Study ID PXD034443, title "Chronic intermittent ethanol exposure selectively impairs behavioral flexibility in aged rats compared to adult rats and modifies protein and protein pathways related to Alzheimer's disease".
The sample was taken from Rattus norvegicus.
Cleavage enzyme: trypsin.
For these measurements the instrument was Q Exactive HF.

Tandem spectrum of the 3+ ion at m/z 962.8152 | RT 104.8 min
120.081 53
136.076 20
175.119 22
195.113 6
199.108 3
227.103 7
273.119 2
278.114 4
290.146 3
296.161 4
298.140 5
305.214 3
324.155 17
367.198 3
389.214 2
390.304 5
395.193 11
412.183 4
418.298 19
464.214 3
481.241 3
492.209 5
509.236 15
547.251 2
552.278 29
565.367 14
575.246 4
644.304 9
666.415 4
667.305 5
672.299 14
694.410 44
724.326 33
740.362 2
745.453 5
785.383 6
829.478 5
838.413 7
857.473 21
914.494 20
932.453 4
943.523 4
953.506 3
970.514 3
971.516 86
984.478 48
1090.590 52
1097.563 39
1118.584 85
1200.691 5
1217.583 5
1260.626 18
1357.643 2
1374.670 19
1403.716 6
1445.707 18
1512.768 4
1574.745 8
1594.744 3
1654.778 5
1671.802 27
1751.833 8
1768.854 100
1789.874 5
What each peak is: 1768.854 y15+ | 971.516 b6+ | 1118.584 b7+ | 120.081 imm. F | 1090.590 a7+ | 984.478 y8+ | 694.410 b3+ | 1097.563 y9+ | 724.326 y6+ | 552.278 y4+ | 1671.802 y14+ | 175.119 y1+ | 857.473 b4+ | 136.076 imm. Y | 914.494 b5+ | 418.298 b1+ | 1374.670 y11+ | 1260.626 y10+ | 1445.707 y12+ | 324.155 PPE internal | 509.236 PPEAN internal | 565.367 b2+ | 672.299 PPEANY internal | 395.193 PPEA internal | 1751.833 y15-NH3+ | 1574.745 y13+ | 227.103 PE internal | 195.113 y3++ | 1654.778 y14-NH3+ | 829.478 a4+ | 390.304 a1+ | 1789.874 b13+ | 298.140 PEA internal | 667.305 y5+ | 412.183 PEAN internal | 666.415 a3+ | 943.523 a6+ | 575.246 PEANY internal | 1512.768 b11+ | 278.114 NY internal | 305.214 whole tag | 199.108 PE-CO internal | 290.146 y2+ | 953.506 b6-H2O+ | 1357.643 y11-NH3+ | 389.214 y3+ | 273.119 y2-NH3+
Assignment: [+304.2071]-LFEYGGFPPEANYLFLGDYVDR
Estimated confidence: 0.99
Molecular formula: C132[13C]7H193N27[15N]2O38
Error: +0.0 ppm
Intensity explained: 92%
Cleavages seen: 20 of 21
Precursor neutral mass: 2885.424 Da
Stretches of unproven order: F15-L16